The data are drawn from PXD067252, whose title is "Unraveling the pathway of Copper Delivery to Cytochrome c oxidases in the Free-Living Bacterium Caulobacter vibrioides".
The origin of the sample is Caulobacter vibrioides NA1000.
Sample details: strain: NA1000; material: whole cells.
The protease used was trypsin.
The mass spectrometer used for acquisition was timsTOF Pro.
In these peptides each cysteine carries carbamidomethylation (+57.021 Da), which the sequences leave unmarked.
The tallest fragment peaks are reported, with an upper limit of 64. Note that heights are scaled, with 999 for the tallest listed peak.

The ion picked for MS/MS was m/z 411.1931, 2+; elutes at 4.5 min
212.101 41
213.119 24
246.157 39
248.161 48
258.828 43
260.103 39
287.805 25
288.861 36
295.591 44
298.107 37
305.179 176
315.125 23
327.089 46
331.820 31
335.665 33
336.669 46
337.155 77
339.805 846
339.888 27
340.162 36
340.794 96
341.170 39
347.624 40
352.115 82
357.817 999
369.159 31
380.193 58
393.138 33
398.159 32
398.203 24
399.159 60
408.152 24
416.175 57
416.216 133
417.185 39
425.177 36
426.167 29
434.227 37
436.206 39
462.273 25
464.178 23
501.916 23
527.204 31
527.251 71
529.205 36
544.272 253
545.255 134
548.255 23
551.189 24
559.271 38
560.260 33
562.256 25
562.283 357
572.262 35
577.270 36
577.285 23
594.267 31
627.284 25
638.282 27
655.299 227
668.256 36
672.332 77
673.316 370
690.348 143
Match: MQQEGTK
Certainty: 0.99
Not ruled out: -
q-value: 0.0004
From protein: Cell division protein ZapA (zapA, A0A0H3CCW6)
Position in protein: 80-86
Organism: Caulobacter vibrioides
Precursor neutral mass: 820.372 Da
Residues whose order the peaks leave open: T6-K7
Fragment assignments: 248.161 -> y2 | 260.103 -> b2 | 305.179 -> y3 | 336.669 -> y6-H2O++ | 337.155 -> y6-NH3++ | 416.175 -> internal QEGT | 416.216 -> y4-H2O | 434.227 -> y4 | 544.272 -> y5-H2O | 545.255 -> y5-NH3 | 562.283 -> y5 | 672.332 -> y6-H2O | 673.316 -> y6-NH3 | 690.348 -> y6